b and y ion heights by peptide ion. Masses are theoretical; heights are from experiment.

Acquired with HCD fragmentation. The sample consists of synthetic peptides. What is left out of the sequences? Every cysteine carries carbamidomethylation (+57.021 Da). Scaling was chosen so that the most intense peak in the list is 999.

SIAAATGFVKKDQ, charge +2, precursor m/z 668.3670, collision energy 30
147.076 539 y1
201.123 539 b2
262.103 80 y2
272.160 769 b3
343.198 390 b4
390.198 200 y3
414.235 160 b5
461.753 100 y8++
497.272 250 y9++
518.293 270 y4
532.790 380 y10++
568.309 999 y11++
595.332 170 b12++
617.362 140 y5
764.430 140 y6
821.452 529 y7
922.499 599 y8
993.536 509 y9
1064.573 310 y10
1135.611 390 y11

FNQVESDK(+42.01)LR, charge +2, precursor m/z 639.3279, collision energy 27
175.119 120 y1
262.119 390 b2
288.203 90 y2
390.177 529 b3
395.209 20 y6++
458.309 120 y3
489.246 160 b4
508.772 100 y8++
565.794 60 y9++
573.336 120 y4
618.288 30 b5
660.367 460 y5
789.410 999 y6
888.479 549 y7
1016.537 200 y8
1130.580 20 y9

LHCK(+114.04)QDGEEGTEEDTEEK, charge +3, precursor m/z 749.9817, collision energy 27
147.113 30 y1
251.150 240 b2
276.155 60 y2
405.198 30 y3
411.181 30 b3
448.706 60 b6++
477.217 50 b7++
506.246 70 y4
541.738 140 b8++
583.738 50 y10++
606.259 230 b9++
621.273 90 y5
634.770 70 b10++
653.319 40 b4
676.770 40 y12++
685.294 40 b11++
749.815 120 b12++
750.315 999 y6
781.377 80 b5
879.358 210 y7
896.404 70 b6
980.405 170 y8
999.397 180 y16++
1037.427 420 y9
1082.468 80 b8
1166.469 230 y10
1295.512 30 y11
1352.534 60 y12

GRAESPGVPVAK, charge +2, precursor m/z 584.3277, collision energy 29
147.113 160 y1
218.150 390 y2
377.696 100 b8++
414.271 639 y4
426.222 340 b9++
475.756 50 b10++
501.242 90 b5
511.275 50 b11++
555.817 90 y11++
655.316 100 b7
667.414 80 y7
754.384 999 b8
950.505 320 b10
1021.543 250 b11

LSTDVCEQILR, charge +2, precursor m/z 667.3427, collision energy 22
175.119 320 y1
201.123 350 b2
288.203 320 y2
302.171 30 b3
401.287 190 y3
409.713 30 y6++
417.198 280 b4
459.247 130 y7++
516.266 330 b5
516.761 40 y8++
529.346 210 y4
567.285 929 y9++
610.801 280 y10++
676.297 60 b6
805.340 30 b7
818.419 999 y6
917.487 280 y7
933.398 40 b8
1032.514 260 y8
1046.482 60 b9
1133.562 280 y9
1159.566 50 b10
1220.594 120 y10